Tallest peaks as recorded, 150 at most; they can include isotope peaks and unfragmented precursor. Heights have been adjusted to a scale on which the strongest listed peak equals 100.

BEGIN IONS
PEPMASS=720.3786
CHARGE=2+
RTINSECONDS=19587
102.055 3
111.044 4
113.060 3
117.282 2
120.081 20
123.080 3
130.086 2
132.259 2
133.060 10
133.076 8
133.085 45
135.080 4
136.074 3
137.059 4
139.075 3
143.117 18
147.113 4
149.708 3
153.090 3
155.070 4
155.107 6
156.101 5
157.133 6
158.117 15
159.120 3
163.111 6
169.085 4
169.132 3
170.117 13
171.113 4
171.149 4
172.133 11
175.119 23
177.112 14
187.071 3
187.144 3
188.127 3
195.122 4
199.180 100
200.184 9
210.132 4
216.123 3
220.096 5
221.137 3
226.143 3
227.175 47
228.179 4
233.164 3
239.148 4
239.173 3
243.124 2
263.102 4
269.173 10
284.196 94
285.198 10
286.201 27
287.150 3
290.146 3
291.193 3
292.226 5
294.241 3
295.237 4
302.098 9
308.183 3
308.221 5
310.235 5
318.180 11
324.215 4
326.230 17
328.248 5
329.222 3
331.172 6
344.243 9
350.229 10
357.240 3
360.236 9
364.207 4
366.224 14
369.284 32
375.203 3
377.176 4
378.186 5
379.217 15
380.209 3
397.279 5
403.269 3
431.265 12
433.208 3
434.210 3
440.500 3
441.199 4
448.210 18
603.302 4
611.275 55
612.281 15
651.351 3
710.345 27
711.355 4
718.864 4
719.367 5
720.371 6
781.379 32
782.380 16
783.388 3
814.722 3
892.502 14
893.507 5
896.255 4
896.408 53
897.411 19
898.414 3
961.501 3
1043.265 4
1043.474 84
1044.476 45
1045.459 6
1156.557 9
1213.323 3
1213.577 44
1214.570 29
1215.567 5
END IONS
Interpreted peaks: {"120.081": "immonium F", "136.074": "immonium Y", "143.117": "internal-LG-CO", "171.113": "internal-LG", "175.119": "y1+", "187.071": "internal-DA", "199.180": "a2+", "200.184": "a2+ 13C", "227.175": "b2+", "228.179": "b2+ 13C", "263.102": "internal-FD", "284.196": "b3+", "285.198": "b3+ 13C", "290.146": "y2+", "318.180": "internal-GLF", "369.284": "a4+", "377.176": "y3+", "397.279": "b4+", "431.265": "internal-LGLF", "433.208": "internal-GLFD", "448.210": "y4+", "611.275": "y5+", "612.281": "y5+ 13C", "710.345": "y6+", "711.355": "y6+ 13C", "781.379": "y7+", "782.380": "y7+ 13C", "783.388": "y7+ 13C2", "896.408": "y8+", "897.411": "y8+ 13C", "898.414": "y8+ 13C2", "1043.474": "y9+", "1044.476": "y9+ 13C", "1156.557": "y10+", "1213.577": "y11+", "1214.570": "y11+ 13C", "1215.567": "y11+ 13C2"}
Assignment: LLGLFDAVYASDR
Certainty: near certain, 99%
PTMs: none; Chemical formula: C66H102N16O20; Calculated monoisotopic mass: 1438.7456 Da; Mass error: -2.1 ppm; Explained intensity: 63%; Organism: Homo sapiens; Observed mass: 1438.743 Da

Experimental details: The sample was obtained from Homo sapiens. The sample: extract: multidrug inhibitor bead kinase enrichment; method: 2 m monolithic silica-C18 column, Q Exactive. Fragmentation = HCD.